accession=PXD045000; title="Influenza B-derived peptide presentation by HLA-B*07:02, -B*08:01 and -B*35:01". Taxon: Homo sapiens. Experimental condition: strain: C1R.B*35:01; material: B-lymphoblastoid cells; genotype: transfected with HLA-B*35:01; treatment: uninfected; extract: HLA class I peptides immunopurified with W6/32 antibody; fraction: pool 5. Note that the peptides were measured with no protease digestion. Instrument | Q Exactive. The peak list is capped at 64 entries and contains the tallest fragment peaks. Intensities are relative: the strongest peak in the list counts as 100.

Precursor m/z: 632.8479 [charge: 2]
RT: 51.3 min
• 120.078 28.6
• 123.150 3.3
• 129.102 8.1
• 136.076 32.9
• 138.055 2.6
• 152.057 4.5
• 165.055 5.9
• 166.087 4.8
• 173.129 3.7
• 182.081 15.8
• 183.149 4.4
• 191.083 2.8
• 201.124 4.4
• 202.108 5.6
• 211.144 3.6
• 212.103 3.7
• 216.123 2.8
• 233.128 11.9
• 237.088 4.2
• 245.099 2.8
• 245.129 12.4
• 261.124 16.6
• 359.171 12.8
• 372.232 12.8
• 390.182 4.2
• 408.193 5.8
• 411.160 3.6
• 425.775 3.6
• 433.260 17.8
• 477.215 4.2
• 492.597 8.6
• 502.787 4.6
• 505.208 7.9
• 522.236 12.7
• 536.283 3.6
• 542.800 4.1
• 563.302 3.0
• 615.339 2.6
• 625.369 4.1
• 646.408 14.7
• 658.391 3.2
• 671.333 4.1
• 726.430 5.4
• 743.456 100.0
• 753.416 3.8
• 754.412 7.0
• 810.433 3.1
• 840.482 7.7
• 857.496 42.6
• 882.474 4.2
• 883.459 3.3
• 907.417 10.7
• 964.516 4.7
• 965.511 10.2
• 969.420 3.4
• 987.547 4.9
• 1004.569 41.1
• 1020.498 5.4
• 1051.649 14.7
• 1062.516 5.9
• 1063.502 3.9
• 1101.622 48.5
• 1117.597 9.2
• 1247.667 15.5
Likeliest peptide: YPFNPPKVRF, very high, 99%
Mass error: +3.8 ppm; Explained intensity: 61%; Backbone bonds with an ion: 6 of 9; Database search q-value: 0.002; Protein: Ubiquitin-conjugating enzyme E2 K (UBE2K, P61086); Species: Homo sapiens; Measured neutral mass: 1263.681 Da
Marked peaks: imm. Y = 136.076, y(1) = 166.087, NP internal = 212.103, a(2) = 233.128, PF internal = 245.129, b(2) = 261.124, PFN internal = 359.171, y(6)++ = 372.232, b(3)-H2O = 390.182, b(3) = 408.193, y(8)++ = 502.787, b(4)-NH3 = 505.208, b(4) = 522.236, y(9)-NH3++ = 542.800, y(5) = 646.408, y(6)-NH3 = 726.430, y(6) = 743.456, y(7)-NH3 = 840.482, y(7) = 857.496, y(8)-NH3 = 987.547, y(8) = 1004.569, y(9) = 1101.622